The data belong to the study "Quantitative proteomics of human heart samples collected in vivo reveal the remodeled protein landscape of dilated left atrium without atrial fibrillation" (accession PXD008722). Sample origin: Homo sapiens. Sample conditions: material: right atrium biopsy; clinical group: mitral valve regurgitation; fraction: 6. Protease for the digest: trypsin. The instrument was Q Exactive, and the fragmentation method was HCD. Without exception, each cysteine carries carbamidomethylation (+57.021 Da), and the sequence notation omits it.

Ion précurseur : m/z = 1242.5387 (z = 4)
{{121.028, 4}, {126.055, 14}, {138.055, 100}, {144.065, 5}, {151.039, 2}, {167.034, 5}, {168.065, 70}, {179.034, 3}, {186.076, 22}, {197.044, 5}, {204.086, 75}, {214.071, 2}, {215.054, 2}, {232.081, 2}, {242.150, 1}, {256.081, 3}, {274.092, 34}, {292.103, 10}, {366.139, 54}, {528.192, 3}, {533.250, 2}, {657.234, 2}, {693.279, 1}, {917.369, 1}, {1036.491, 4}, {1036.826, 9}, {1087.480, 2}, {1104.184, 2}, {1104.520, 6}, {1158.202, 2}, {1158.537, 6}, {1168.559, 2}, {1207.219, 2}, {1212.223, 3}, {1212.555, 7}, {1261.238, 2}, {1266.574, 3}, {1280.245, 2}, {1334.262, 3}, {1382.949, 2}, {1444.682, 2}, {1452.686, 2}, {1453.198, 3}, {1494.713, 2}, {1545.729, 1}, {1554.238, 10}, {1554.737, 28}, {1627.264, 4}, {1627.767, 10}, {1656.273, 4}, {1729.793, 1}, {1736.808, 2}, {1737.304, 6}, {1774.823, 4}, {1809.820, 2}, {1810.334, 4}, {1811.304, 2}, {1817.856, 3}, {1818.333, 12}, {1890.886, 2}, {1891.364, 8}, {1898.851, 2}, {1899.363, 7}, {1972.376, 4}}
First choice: IQGEEIVFHDLNLTAHGISHCPTCR with an N-glycan of about 2061 Da, composition not settled, taking the precursor as the M+2 isotope peak
Probability: 0.90
Competing matches: -
Observed mass: 4966.126 Da
Peak assignments: 138.06 ox HexNAc fragment; 144.07 ox HexNAc fragment; 168.07 ox HexNAc-2H2O; 186.08 ox HexNAc-H2O; 204.09 ox HexNAc; 242.15 b2; 366.14 ox HexHexNAc; 528.19 ox Hex2HexNAc; 533.25 y4; 693.28 y5; 917.37 y7; 1087.48 y9; 1104.18 Y2 3+; 1104.52 Y2 3+ isotope; 1158.20 Y3 3+; 1158.54 Y3 3+ isotope; 1168.56 b10; 1212.22 Y4 3+; 1212.56 Y4 3+ isotope; 1452.69 Y0 2+; 1453.20 Y0 2+ isotope; 1554.24 Y1 2+; 1554.74 Y1 2+ isotope; 1627.26 Y1+Fuc 2+; 1627.77 Y1+Fuc 2+ isotope; 1898.85 Y5 2+; 1899.36 Y5 2+ isotope